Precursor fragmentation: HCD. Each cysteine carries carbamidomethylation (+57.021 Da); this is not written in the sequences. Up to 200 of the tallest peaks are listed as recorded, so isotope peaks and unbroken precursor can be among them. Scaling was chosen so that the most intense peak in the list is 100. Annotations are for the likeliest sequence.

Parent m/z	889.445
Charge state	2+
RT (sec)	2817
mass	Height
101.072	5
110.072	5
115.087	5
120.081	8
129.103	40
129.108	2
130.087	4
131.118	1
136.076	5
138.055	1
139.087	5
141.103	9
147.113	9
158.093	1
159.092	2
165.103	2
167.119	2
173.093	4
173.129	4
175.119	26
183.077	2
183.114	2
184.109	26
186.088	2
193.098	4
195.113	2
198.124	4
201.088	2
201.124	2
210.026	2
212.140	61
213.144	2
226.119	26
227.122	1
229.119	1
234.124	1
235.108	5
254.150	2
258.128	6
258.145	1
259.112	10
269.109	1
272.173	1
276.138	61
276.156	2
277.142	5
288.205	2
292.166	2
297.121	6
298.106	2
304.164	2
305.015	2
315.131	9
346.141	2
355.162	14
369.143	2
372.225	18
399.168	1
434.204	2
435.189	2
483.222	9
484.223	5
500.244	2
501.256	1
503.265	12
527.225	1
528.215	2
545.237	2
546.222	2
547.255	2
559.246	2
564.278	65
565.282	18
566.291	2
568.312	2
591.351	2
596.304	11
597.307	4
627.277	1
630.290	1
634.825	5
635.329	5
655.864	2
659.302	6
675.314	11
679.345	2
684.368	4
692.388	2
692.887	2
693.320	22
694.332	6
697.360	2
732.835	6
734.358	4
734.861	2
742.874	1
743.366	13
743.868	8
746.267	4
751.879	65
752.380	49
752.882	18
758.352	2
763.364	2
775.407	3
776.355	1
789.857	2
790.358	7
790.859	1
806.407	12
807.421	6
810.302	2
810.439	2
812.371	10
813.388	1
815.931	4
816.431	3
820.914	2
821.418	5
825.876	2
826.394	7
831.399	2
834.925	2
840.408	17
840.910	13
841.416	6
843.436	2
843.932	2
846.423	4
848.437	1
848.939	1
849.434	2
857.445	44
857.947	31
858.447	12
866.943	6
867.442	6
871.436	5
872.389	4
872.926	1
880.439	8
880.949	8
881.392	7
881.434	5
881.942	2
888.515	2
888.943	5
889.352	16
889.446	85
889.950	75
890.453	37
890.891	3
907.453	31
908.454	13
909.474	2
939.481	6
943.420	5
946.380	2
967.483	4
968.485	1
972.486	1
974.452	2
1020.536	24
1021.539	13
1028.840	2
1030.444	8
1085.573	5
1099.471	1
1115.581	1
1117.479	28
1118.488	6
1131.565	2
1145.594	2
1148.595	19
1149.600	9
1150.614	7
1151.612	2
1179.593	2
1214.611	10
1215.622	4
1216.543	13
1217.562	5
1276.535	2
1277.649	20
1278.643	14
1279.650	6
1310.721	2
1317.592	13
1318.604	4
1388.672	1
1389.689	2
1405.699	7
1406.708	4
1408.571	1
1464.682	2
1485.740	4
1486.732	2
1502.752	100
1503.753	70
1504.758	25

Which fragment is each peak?
Q immonium (101.072) | Y immonium (136.076) | y1-NH3 (158.093) | y1 (175.119) | int(PQ-CO) (198.124) | b2-CH4SO (212.140) | b2-CH4SO 13C (213.144) | int(PQ) (226.119) | int(PQ) 13C (227.122) | b2-H2O (258.128) | b2-NH3 (259.112) | b2 (276.138) | b2 13C (277.142) | y2 (304.164) | int(PQE) (355.162) | int(PQEQ) (483.222) | int(PQEQ) 13C (484.223) | y4-NH3 (547.255) | y4 (564.278) | y4 13C (565.282) | b5-CH4SO (566.291) | int(PQEQL) (596.304) | int(PQEQL) 13C (597.307) | b5 (630.290) | y5-H2O (675.314) | y5 (693.320) | y12-H2O²⁺ (742.874) | y12-NH3²⁺ (743.366) | y12-NH3²⁺ 13C (743.868) | y12²⁺ (751.879) | y12²⁺ 13C (752.380) | y12²⁺ 13C2 (752.882) | b6 (758.352) | y6 (806.407) | y13-NH3²⁺ (807.421) | y13²⁺ (815.931) | y13²⁺ 13C (816.431) | a7 (843.436) | p-CH4SO²⁺ (857.445) | p-CH4SO²⁺ 13C (857.947) | p-CH4SO²⁺ 13C2 (858.447) | b7 (871.436) | p-H2O²⁺ (880.439) | p-H2O²⁺ 13C (880.949) | p²⁺ (889.446) | p²⁺ 13C (889.950) | p²⁺ 13C2 (890.453) | y7 (907.453) | y7 13C (908.454) | b8 (972.486) | y8 (1020.536) | y8 13C (1021.539) | b9 (1085.573) | y9-NH3 (1131.565) | y9 (1148.595) | y9 13C (1149.600) | b10-CH4SO (1150.614) | b10-CH4SO 13C (1151.612) | b10 (1214.611) | b10 13C (1215.622) | y10 (1277.649) | y10 13C (1278.643) | y10 13C2 (1279.650) | y11-NH3 (1388.672) | y11 (1405.699) | y11 13C (1406.708) | y12 (1502.752) | y12 13C (1503.753) | y12 13C2 (1504.758)

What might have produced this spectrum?
M(ox)KPQEQLTLEPYER
Probability: 99%
Alternative assignments: n/a

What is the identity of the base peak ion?
The peak at m/z 1502.752 is assigned to y12, which represents the last 12 residues (PQEQLTLEPYER), charge 1+.

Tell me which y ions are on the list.
y1, y2, y4, y5, y6, y7, y8, y9, y10, y11, y12 and y13.

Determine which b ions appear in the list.
b2, b5, b6, b7, b8, b9 and b10.

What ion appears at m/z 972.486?
The signal at m/z 972.486 corresponds to b8, namely the first 8 residues (MKPQEQLT), charge 1+.